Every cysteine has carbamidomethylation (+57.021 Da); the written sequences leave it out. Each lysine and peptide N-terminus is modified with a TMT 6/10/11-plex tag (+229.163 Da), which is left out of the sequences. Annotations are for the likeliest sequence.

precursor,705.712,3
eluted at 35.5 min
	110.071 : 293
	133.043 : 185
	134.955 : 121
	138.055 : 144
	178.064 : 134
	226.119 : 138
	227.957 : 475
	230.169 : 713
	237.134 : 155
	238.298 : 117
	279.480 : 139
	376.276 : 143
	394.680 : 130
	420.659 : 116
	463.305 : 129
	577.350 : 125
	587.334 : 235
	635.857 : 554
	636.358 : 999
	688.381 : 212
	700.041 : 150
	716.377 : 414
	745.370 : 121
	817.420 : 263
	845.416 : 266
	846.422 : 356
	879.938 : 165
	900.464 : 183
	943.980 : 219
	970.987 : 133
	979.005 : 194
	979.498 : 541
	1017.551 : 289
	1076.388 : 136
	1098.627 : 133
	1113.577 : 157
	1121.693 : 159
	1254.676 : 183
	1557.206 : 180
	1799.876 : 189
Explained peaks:
230.169 → cleaved tag
376.276 → y1
463.305 → y2
577.350 → y3
587.334 → b5
635.857 → y9 2+
688.381 → y4-NH3
700.041 → precursor-NH3 3+
716.377 → b6
817.420 → a7
845.416 → b7
1017.551 → y7
Putative peptide: SGGVGEEPRPQSQNSK
Assignment confidence: 0.90
Lower-ranked matches: -
Backbone bonds with an ion: 7 of 15; Organism: Drosophila melanogaster; Observed mass: 2114.114 Da; Stretches of unproven order: S1-G5, P8-R9, P10-Q13

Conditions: Material from Drosophila melanogaster was analysed. The sample: material: embryos; time: 18-24 h after egg laying; extract: anti-HA immunoprecipitation; mixed conditions: BRWD3-HA IP and Oregon-R control IP, 3 replicates each. The proteins had been digested by trypsin. Spectra were acquired by HCD fragmentation; the instrument was Orbitrap Fusion.